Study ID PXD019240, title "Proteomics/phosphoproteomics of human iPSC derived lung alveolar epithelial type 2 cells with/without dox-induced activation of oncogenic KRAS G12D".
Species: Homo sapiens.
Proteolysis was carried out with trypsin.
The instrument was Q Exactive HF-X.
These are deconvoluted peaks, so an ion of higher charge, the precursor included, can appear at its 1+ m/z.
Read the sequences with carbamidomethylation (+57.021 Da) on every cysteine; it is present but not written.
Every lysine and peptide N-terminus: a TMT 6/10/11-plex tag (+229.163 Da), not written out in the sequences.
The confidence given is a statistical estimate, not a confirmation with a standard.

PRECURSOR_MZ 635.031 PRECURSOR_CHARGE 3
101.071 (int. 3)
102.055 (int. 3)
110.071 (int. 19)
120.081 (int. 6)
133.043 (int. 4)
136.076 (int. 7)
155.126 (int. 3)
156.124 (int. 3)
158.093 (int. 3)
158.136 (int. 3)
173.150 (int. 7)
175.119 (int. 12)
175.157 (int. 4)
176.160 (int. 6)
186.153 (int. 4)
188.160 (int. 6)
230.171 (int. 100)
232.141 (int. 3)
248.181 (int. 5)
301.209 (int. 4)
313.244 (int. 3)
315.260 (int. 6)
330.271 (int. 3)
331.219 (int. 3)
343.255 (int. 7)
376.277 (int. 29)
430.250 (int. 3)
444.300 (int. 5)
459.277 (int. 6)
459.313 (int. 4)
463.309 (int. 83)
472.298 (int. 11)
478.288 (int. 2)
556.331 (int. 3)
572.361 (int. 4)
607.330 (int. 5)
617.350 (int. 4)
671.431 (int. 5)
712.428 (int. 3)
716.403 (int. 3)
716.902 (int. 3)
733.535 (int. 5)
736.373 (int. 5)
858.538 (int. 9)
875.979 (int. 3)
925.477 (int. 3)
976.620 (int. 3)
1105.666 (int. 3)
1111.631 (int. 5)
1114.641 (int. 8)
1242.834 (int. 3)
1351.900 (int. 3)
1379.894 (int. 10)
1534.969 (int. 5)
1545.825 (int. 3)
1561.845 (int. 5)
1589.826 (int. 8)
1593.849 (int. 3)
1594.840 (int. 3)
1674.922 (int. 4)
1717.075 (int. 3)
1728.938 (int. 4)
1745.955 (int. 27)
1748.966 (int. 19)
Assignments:
376.277 y1
733.535 y2
976.620 y4
1105.666 y5
716.403 y7++
343.255 b1
472.298 b2
617.350 b3-H2O
315.260 a1
444.300 a2
102.055 Imm-E
136.076 Imm-Y
230.171 intact tag
716.902 y7++ 13C
Peptide candidates:
* LEYYENEKK, probability 99%
Cleavages seen: 6 of 8
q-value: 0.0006
Protein match: Insulin receptor substrate 1 (IRS1, P35568)
Order not shown by the fragments: N6-E7